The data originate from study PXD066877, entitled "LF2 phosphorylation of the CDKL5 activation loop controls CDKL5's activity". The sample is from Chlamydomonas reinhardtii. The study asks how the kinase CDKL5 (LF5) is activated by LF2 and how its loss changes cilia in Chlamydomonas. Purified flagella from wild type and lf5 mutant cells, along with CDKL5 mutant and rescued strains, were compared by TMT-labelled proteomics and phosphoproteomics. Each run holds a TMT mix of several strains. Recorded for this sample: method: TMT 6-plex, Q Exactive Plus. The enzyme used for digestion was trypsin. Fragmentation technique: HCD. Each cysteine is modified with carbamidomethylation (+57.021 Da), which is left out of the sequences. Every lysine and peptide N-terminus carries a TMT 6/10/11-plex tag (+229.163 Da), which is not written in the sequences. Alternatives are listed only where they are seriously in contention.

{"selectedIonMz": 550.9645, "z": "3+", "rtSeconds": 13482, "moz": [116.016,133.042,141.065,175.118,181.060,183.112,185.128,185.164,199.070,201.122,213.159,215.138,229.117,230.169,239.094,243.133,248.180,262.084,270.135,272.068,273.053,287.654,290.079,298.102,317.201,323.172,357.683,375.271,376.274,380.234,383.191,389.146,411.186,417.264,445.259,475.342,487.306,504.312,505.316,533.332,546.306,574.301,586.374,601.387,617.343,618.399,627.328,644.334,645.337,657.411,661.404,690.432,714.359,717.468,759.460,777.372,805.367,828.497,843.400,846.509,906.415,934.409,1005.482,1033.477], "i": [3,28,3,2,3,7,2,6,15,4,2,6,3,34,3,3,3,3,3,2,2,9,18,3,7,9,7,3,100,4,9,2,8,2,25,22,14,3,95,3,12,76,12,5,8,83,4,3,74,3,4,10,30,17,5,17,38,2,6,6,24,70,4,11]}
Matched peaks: immonium C(cam) at 133.042; VL-CO internal at 185.164; EV-CO internal at 201.122; VL internal at 213.159; LE-CO internal at 215.138; EV internal at 229.117; intact tag at 230.169; LE internal at 243.133; CE-CO internal at 262.084; CE-H2O internal at 272.068; CE internal at 290.079; b1 at 317.201; y1 at 376.274; CEV internal at 389.146; a2 at 417.264; b2 at 445.259; y2-H2O at 487.306; y2 at 505.316; a3 at 546.306; b3 at 574.301; a4 at 617.343; y3 at 618.399; b4-H2O at 627.328; b4 at 645.337; y4 at 717.468; a5 at 777.372; b5 at 805.367; y5-H2O at 828.497; y5 at 846.509; a6 at 906.415; b6 at 934.409; a7 at 1005.482; b7 at 1033.477
Candidates, best first: {"SQEACEVLEK": "99%"}
Calculated mass: 1649.8700 Da
Explained intensity: 80%
Bond coverage: 9 of 9
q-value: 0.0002
Measured neutral mass: 1649.872 Da
Order taken from the database: none